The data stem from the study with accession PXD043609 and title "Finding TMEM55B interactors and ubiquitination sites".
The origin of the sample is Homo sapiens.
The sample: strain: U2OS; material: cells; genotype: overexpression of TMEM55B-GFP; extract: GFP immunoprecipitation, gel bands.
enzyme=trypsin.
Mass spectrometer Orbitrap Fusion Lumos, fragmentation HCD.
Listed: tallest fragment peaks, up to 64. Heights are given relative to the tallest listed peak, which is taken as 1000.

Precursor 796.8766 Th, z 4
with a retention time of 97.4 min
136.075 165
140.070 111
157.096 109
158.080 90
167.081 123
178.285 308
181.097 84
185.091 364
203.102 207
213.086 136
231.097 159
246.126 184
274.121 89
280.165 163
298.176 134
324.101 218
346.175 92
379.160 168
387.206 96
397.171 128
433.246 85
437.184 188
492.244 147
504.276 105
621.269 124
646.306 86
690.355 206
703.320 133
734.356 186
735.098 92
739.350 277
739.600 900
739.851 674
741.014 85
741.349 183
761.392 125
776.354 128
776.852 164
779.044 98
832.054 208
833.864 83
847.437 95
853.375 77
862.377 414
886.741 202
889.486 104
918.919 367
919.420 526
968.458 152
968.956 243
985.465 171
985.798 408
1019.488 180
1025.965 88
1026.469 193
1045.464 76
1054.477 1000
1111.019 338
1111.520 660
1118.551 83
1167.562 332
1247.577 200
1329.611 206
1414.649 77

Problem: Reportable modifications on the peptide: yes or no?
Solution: Yes - carbamidomethylation on C7 and carbamidomethylation on C18.

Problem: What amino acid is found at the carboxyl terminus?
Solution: Arginine, i.e. R.

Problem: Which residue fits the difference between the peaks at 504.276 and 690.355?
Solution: A difference of 186.079 is observed; it matches tryptophan (W), residue mass 186.079.

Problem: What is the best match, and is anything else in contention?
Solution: ETPSLYC[+57.0215]LLGDVLGDHSC[+57.0215]YDKAWELSR 0.99

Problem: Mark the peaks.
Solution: 504.276 [y4], 690.355 [y5], 761.392 [y6], 889.486 [y7], 1414.649 [y11], 776.354 [y12^2+], 833.864 [y13^2+], 862.377 [y14^2+], 918.919 [y15^2+], 968.458 [y16^2+], 1025.965 [y17^2+], 1054.477 [y18^2+], 703.320 [y18^3+], 1111.019 [y19^2+], 741.014 [y19^3+], 1247.577 [y21^2+], 832.054 [y21^3+], 985.465 [y25^3+], 739.350 [y25^4+], 231.097 [b2], 853.375 [y14-H2O^2+], 1045.464 [y18-H2O^2+], 213.086 [b2-H2O], 397.171 [b4-H2O], 203.102 [a2], 280.165 [PSL-H2O internal], 298.176 [PSL internal], 387.206 [C[+57.0215]LL internal], 437.184 [LYC[+57.0215] internal], 621.269 [PSLYC[+57.0215] internal], 734.356 [PSLYC[+57.0215]L internal], 136.075 [immonium Y], 739.600 [y25^4+ isotope], 739.851 [y25^4+ 2nd isotope], 741.349 [y19^3+ isotope], 776.852 [y12^2+ isotope], 919.420 [y15^2+ isotope], 968.956 [y16^2+ isotope], 985.798 [y25^3+ isotope], 1026.469 [y17^2+ isotope], 1111.520 [y19^2+ isotope]